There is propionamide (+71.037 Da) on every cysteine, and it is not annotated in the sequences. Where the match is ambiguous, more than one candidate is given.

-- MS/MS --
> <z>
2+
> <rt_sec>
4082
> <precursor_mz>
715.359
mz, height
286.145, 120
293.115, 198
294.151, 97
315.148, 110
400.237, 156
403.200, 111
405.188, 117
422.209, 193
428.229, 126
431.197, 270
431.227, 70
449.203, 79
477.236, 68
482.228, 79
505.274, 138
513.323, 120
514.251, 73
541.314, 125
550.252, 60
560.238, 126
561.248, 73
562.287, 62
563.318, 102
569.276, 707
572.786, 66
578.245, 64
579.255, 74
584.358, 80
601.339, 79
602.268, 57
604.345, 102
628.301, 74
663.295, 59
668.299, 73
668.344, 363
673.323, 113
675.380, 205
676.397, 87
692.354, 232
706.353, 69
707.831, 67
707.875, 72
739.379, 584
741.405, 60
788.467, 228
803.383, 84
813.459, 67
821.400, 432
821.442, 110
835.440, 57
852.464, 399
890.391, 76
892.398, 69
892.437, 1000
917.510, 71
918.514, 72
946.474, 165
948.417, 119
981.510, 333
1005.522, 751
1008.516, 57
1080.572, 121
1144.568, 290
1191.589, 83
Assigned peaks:
294.15: y2
422.21: y3
569.28: y4
668.34: y5
739.38: y6
852.46: y7
981.51: y8
1144.57: y9
572.79: y9²⁺
286.15: b3
449.20: b4
578.25: b5
1008.52: b9
405.19: y3-NH3
505.27: y4-CH4SO
604.35: y5-CH4SO
675.38: y6-CH4SO
788.47: y7-CH4SO
835.44: y7-NH3
917.51: y8-CH4SO
1080.57: y9-CH4SO
431.20: b4-H2O
560.24: b5-H2O
673.32: b6-H2O
550.25: a5
706.35: parent-H2O²⁺
477.24: internal YELA
918.51: y8-CH4SO M+1
Candidate: EGVYELAVFQM[+15.9949]K
Conf.: 99%
Calculated mass: 1428.6959 Da | Explained intensity: 49% | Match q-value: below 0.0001 | Source protein: Protein NipSnap homolog 3B (NIPSNAP3B, Q9BS92) | Observed mass: 1428.703 Da | Residues the ladder does not order: E1-V3, M11-K12

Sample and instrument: Biological source: Homo sapiens. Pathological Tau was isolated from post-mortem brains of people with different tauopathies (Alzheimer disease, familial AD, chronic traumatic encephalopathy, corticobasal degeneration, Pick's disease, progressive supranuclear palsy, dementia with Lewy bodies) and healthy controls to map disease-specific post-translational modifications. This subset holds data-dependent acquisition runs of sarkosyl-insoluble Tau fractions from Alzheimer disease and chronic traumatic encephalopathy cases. Recorded for this sample: material: cerebral cortex; clinical group: chronic traumatic encephalopathy; extract: sarkosyl-insoluble fraction. Enzymatic digestion was performed using trypsin. The spectra were recorded on timsTOF Pro.